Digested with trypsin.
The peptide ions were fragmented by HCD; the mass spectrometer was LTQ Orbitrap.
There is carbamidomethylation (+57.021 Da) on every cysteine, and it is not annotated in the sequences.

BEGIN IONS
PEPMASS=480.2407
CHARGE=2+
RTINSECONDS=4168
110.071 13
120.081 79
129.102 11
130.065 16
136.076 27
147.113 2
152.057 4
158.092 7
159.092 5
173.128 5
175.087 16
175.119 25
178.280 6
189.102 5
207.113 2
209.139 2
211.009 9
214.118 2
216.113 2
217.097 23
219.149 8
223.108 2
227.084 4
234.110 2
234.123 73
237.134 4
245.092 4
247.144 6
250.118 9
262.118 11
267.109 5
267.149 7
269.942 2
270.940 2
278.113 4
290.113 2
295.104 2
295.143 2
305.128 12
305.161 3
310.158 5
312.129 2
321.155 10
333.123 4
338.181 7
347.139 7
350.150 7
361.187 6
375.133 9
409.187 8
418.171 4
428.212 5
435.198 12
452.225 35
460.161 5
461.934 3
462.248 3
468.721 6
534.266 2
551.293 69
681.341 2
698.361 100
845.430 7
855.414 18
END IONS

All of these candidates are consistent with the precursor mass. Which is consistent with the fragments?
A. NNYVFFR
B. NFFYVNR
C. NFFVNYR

C, NFFVNYR. Ion types: b and y; matched: 2 for A, 6 for B and 8 for C.

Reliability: firm, 99%
Assignments: y1 175.119; y2 338.181; y3 452.225; y4 551.293; y5 698.361; y6 845.430; b2 262.118; b3 409.187; y1-NH3 158.092; y2-NH3 321.155; y3-NH3 435.198; y4-NH3 534.266; y5-NH3 681.341; b2-NH3 245.092; a2 234.123; VN internal 214.118; FV-CO internal 219.149; FV internal 247.144; NY-CO internal 250.118; FF-CO internal 267.149; NY internal 278.113; FF internal 295.143; FVN internal 361.187; imm. F 120.081; imm. Y 136.076